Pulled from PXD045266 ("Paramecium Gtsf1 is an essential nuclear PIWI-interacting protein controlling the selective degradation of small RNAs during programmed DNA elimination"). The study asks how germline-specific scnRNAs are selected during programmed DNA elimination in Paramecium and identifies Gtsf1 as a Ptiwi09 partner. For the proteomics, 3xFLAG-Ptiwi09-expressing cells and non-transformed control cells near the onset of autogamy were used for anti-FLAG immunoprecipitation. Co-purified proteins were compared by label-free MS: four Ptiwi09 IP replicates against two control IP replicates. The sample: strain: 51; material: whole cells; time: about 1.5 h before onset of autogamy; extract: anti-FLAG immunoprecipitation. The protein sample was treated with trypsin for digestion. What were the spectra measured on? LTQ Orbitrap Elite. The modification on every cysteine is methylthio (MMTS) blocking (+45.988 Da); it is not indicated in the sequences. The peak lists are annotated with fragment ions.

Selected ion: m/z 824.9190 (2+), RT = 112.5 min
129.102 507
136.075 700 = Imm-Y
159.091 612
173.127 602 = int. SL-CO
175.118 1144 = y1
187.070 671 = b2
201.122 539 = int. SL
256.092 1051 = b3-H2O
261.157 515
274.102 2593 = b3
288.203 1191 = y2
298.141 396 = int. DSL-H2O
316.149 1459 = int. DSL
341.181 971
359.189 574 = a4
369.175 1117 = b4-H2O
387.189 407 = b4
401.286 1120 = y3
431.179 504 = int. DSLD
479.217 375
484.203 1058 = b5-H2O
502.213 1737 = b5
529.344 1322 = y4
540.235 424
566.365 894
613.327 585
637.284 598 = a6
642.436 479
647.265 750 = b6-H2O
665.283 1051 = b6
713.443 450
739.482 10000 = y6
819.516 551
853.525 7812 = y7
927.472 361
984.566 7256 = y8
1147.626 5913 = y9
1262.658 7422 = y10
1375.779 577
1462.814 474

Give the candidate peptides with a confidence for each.
ADSLDYMNPIQIIR
Match confidence: 99%

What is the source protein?
RNA helicase (POCTA_138.1.T0130211, A0A8S1SRF8, Paramecium octaurelia), residues 1194 to 1207.

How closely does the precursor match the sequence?
The theoretical m/z is 824.9218, which gives an error of -3.4 ppm.